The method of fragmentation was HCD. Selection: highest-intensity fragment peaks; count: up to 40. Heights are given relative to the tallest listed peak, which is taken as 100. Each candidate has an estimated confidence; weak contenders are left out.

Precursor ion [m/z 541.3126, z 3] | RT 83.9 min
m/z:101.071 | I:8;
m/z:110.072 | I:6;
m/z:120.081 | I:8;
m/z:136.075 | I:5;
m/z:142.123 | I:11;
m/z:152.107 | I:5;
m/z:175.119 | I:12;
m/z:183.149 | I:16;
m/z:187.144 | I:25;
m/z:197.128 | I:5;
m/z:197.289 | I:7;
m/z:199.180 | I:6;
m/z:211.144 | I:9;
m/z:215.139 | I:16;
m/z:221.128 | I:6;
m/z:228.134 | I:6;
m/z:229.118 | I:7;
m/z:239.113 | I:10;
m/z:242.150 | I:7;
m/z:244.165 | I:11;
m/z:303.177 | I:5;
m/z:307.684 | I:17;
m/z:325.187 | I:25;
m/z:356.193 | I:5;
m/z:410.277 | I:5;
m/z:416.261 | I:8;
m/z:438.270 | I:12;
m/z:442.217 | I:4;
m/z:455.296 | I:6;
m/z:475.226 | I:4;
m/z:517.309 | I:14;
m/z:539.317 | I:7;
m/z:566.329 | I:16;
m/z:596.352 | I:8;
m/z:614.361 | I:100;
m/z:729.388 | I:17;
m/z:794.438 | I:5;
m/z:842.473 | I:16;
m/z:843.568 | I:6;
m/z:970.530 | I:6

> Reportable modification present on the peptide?
No modification to report.

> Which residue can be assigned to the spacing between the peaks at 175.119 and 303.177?
A difference of 128.058 is observed; it matches glutamine (Q), residue mass 128.059.

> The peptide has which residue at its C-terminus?
The residue is arginine (R).

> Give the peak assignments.
mz,ion
101.071,Q immonium
175.119,y1+
183.149,int(PL-CO)
187.144,a2+
197.128,b2-H2O+
211.144,int(PL)
215.139,b2+
228.134,int(LN)
229.118,int(ID)
242.150,int(LQ)
303.177,y2+
307.684,y5++
325.187,int(PLN)
356.193,y6-H2O++
416.261,y3+
438.270,int(PLNL)
517.309,y4+
539.317,b5+
566.329,int(PLNLQ)
596.352,y5-H2O+
614.361,y5+
729.388,y6+
842.473,y7+
970.530,y8+

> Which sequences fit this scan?
LTPLNLQIDPTIQR
Probability: 0.99

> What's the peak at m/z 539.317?
mz=539.317; ion=b5+; description=the first 5 residues (LTPLN), charge 1+

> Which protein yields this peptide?
Keratin, type II cytoskeletal 6A (KRT6A, P02538), residues 145 to 158.

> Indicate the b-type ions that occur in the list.
b2 and b5.